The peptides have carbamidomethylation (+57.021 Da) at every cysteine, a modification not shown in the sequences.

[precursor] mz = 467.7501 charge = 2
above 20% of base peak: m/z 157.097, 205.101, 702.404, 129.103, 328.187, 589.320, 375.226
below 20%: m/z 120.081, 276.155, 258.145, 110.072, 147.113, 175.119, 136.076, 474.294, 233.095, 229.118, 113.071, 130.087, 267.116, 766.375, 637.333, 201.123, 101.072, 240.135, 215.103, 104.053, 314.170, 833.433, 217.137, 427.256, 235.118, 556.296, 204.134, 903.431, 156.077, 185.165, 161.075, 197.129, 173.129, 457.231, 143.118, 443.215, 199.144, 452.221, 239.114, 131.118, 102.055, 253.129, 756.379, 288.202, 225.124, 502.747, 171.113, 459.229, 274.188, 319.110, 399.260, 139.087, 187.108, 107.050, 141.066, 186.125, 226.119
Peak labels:
147.113: y1+
276.155: y2+
375.226: y3+
474.294: y4+
589.320: y5+
702.404: y6+
233.095: b2+
129.103: y1-H2O+
130.087: y1-NH3+
258.145: y2-H2O+
205.101: a2+
314.170: int DVV
328.187: int LDV
427.256: int LDVV
443.215: int DVVE
459.229: int MLDV
102.055: imm. E
104.053: imm. M
Sequence: TMLDVVEK
Estimated confidence: firm
Mods: none
Precursor mass error: +1.6 ppm
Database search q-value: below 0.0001
Protein match: Imidazole glycerol phosphate synthase subunit HisF (hisF, A0AAI8MPS4)
Protein positions: 62-69
Taxon: Helicobacter cinaedi
Neutral mass: 933.486 Da
Order not shown by the fragments: T1-M2

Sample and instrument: Material from Helicobacter cinaedi CCUG 18818 = ATCC BAA-847 was analysed. Sample details: strain: ATCC BAA-847. Digestion: trypsin. The instrument in this experiment was Q Exactive HF.